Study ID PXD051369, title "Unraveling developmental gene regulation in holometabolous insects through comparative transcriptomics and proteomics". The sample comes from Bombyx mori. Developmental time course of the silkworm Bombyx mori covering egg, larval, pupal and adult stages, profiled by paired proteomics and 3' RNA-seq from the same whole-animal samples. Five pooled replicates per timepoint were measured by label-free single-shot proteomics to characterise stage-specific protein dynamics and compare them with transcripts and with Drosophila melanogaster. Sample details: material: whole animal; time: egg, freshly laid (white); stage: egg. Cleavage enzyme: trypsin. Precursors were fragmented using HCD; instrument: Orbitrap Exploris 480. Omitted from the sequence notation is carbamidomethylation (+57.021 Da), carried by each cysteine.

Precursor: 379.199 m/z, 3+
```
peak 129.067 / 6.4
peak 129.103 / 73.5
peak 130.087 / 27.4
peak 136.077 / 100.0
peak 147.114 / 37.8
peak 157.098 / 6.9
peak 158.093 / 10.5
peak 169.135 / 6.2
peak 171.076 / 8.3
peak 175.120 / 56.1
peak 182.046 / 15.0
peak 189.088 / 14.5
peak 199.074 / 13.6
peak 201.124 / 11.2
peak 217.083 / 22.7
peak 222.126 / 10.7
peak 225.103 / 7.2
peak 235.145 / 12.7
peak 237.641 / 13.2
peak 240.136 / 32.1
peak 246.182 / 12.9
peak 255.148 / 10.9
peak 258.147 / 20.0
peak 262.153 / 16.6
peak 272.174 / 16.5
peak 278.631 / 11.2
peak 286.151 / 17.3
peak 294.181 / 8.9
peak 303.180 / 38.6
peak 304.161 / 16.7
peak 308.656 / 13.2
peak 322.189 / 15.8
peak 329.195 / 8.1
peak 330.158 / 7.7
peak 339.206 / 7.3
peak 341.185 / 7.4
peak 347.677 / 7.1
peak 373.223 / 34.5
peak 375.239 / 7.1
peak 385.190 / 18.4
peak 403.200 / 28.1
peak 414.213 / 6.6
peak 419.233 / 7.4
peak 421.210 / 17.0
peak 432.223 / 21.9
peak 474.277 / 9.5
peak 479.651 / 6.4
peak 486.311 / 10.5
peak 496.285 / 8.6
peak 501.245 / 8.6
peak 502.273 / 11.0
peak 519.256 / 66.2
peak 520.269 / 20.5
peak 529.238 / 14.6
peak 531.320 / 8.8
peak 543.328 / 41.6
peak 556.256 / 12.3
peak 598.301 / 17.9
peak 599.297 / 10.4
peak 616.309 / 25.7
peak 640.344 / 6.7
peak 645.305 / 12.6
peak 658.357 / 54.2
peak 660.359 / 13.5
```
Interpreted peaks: 136.077 = immonium Y, 519.256 = y4, 175.120 = y1, 303.180 = y2, 240.136 = b2-H2O, 403.200 = b3-H2O, 616.309 = y5, 217.083 = SE internal, 432.223 = y3, 258.147 = b2, 598.301 = y5-H2O, 286.151 = y2-NH3, 421.210 = b3, 189.088 = SE-CO internal, 199.074 = SE-H2O internal, 308.656 = y5 2+, 502.273 = b4-H2O, 158.093 = y1-NH3, 501.245 = y4-H2O, 414.213 = y3-H2O
Best hit: EKYVPSEQR
Probability correct: 99%
Alternative assignments: nothing close
Modified residues: none; Bonds covered: 7 of 8; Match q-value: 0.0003; Observed mass: 1134.575 Da